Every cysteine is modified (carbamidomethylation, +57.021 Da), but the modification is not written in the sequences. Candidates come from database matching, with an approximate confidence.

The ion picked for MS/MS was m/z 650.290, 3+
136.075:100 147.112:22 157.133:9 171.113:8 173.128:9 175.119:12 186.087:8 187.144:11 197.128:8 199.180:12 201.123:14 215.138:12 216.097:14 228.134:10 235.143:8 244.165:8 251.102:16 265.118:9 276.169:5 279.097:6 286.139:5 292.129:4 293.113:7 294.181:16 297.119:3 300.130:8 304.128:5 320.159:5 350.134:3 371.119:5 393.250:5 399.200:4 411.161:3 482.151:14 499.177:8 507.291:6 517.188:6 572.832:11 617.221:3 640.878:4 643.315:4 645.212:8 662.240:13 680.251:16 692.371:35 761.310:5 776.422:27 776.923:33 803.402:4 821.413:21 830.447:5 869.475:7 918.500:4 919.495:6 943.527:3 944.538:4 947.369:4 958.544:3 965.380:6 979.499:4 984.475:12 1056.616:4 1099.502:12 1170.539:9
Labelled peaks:
y1 147.112
y2 294.181
y3 393.250
y3++ 197.128
y4 507.291
y6 692.371
y7 821.413
y8 984.475
y9 1099.502
y10 1170.539
b5 517.188
b6 680.251
b9 965.380
y2-H2O 276.169
y7-H2O 803.402
b5-H2O 499.177
b6-H2O 662.240
b7-H2O 761.310
b9-H2O 947.369
a2 216.097
internal-VA 171.113
internal-GQ 186.087
internal-DY-CO 251.102
internal-TY 265.118
internal-DY 279.097
internal-VAD 286.139
internal-YE 293.113
internal-GQN 300.130
internal-ADY 350.134
internal-GQNV 399.200
imm(Y) 136.075
Putative peptide: QDDGTYVADYEGQNVFK [confident]
Modifications: none
Molecular formula: C85H121N21O32
Calculated monoisotopic mass: 1947.8487 Da
Explained intensity: 59%
Bond coverage: 11 of 16
Neutral mass: 1947.848 Da

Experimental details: Sample species: Bos taurus. Experimental condition: material: rumen fluid; extract: SDS lysate, in-gel tryptic digest. The peptides come from proteins digested with trypsin. MS/MS acquired on Q Exactive HF.